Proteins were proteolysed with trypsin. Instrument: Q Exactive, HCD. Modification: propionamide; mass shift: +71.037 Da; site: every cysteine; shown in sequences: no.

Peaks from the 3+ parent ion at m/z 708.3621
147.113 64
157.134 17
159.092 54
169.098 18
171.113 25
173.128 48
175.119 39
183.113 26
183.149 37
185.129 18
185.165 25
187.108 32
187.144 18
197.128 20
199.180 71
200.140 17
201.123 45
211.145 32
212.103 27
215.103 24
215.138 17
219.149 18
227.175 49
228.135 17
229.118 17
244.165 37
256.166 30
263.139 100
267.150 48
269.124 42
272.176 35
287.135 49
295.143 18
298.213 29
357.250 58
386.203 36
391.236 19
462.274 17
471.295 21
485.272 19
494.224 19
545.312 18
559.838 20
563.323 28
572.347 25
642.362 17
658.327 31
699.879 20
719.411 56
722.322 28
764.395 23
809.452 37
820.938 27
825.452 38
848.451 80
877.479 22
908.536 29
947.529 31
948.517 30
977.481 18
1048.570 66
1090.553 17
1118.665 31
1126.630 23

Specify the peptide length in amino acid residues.
20 residues in total.

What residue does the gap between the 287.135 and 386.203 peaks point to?
The step is 99.068; valine (V) has residue mass 99.068 and matches it.

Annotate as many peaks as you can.
147.113 → y1
256.166 → internal VVG
269.124 → b3-H2O
287.135 → b3
357.250 → y3
386.203 → b4
471.295 → y4
485.272 → b5
572.347 → y5
719.411 → y6
848.451 → y7
947.529 → y8
1048.570 → y9

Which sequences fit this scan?
GTQVVGSDMTVTVEFTNPLK [99%]

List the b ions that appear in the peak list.
b3, b4 and b5.